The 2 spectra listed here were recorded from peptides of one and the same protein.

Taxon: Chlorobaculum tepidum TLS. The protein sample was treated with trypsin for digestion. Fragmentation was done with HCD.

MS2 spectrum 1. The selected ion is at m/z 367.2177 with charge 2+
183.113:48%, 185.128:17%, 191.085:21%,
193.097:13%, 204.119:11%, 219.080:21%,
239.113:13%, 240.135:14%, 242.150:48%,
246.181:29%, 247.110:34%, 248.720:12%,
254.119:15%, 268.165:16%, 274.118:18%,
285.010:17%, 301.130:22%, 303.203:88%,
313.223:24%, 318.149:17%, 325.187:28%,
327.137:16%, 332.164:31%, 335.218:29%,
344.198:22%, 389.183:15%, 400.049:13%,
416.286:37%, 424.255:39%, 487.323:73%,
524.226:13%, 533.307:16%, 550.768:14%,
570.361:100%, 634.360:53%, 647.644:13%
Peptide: VM(ox)ALGVK, 0.99
Peak identities: y6-CH4SO = 570.361, y3 = 303.203, y5 = 487.323, y6 = 634.360, int(ALG) = 242.150, b2-CH4SO = 183.113, b5-CH4SO = 424.255, y4 = 416.286, b2 = 247.110, int(M(ox)AL) = 332.164, y2 = 246.181, prec-CH4SO^2 = 335.218, b3 = 318.149, int(M(ox)ALG) = 389.183

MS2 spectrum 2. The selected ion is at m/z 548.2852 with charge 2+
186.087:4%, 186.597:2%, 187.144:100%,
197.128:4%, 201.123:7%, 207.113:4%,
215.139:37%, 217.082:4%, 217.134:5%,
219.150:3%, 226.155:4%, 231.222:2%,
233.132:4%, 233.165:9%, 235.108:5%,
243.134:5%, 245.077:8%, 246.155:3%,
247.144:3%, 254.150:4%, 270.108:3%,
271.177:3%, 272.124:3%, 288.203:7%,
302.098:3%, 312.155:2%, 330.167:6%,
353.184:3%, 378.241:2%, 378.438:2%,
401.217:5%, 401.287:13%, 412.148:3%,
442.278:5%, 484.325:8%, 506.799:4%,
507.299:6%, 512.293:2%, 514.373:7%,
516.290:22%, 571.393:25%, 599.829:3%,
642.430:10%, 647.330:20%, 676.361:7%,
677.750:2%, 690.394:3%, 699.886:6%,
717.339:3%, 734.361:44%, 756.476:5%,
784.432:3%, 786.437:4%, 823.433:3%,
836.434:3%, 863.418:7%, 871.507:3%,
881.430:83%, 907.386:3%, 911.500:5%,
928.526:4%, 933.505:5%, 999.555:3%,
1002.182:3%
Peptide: TLFSMGNVAR, 0.99
Peak identities: a2 = 187.144, y8 = 881.430, y7 = 734.361, b2 = 215.139, y5 = 516.290, y6 = 647.330, y8-H2O = 863.418, int(FS) = 235.108, b2-H2O = 197.128, int(FS-CO) = 207.113, y2 = 246.155, y7-NH3 = 717.339

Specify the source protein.
Carotenoid isomerase, putative (CT0649, Q8KEN7).

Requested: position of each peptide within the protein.
VMALGVK (165-171), TLFSMGNVAR (172-181).

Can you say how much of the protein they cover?
The protein has 500 residues and they cover 17 of them (3%).